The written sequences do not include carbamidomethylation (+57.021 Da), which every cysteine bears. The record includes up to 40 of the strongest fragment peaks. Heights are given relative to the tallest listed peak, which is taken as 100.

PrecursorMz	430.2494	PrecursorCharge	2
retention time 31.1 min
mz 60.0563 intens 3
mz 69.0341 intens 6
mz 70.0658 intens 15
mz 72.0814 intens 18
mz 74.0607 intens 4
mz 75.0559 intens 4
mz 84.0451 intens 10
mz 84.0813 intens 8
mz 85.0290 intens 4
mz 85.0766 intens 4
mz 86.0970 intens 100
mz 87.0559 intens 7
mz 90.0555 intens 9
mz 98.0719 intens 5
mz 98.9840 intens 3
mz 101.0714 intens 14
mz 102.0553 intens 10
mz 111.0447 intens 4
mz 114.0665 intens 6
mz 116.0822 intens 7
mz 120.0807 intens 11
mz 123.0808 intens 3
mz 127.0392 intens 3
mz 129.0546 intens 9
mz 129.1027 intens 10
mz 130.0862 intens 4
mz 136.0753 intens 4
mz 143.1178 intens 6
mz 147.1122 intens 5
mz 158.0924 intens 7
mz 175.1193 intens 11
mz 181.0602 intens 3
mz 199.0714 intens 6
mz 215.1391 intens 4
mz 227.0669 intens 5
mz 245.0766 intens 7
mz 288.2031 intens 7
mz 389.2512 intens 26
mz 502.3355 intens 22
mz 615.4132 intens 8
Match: EDLLTLR
Reliability: 99%
Modifications: none; Calculated mass: 858.4811 Da; Precursor error: +3.7 ppm; Explained intensity: 55%; Bond coverage: 5 of 6; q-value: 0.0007; From protein: Transketolase, thiamine diphosphate binding domain protein (ANACAC_01052, B0MBN1)
Peak labels: 175.1193 = y1; 288.2031 = y2; 389.2512 = y3; 502.3355 = y4; 615.4132 = y5; 245.0766 = b2; 158.0924 = y1-NH3; 227.0669 = b2-H2O; 102.0553 = a1; 215.1391 = internal LT; 74.0607 = imm T; 84.0451 = imm E-H2O; 86.0970 = imm L/I

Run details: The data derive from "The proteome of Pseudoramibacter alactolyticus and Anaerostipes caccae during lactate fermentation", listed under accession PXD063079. Species in the dataset: Anaerostipes caccae and Pseudoramibacter alactolyticus. Sample conditions: material: cells; time: mid-exponential phase. Digestion enzyme: trypsin. Instrument: Q Exactive, HCD.